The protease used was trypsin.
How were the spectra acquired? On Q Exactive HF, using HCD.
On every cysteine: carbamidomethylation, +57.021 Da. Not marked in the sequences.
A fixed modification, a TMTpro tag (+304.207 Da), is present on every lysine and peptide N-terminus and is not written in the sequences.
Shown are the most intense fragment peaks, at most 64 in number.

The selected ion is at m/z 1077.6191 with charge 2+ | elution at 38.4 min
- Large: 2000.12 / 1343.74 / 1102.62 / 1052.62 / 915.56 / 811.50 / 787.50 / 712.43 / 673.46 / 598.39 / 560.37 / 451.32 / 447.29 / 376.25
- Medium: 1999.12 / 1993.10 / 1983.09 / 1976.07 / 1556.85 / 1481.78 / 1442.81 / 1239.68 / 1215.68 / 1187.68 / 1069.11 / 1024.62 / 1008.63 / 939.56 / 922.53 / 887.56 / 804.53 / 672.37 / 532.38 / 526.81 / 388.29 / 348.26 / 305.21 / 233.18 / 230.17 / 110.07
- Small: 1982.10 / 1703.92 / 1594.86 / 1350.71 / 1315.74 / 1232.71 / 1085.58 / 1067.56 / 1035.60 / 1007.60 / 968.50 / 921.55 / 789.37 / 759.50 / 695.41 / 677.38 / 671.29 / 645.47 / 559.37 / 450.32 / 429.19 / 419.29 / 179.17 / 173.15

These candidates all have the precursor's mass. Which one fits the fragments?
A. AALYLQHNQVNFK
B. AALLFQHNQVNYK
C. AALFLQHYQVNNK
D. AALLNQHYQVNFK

Answer: D (AALLNQHYQVNFK). The b and y ions that match come to 15 for A, 8 for B, 6 for C and 23 for D.

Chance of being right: 99%
Annotation:
immonium H	110.07
tag ion	305.21
a1	348.26
b1	376.25
a2	419.29
QHY internal	429.19
b2	447.29
y1	451.32
b7^2	526.81
a3	532.38
b3	560.37
y2	598.39
a4	645.47
b9^2	672.37
b4	673.46
y3-NH3	695.41
y3	712.43
a5	759.50
b5	787.50
y4	811.50
a6	887.56
b6	915.56
y5-NH3	922.53
y5	939.56
a7	1024.62
b7-NH3	1035.60
b7	1052.62
precursor-NH3^2	1069.11
y6	1102.62
a8	1187.68
b8	1215.68
y7	1239.68
a9	1315.74
b9	1343.74
y8-NH3	1350.71
b10	1442.81
y9	1481.78
b11	1556.85
y10	1594.86
b12	1703.92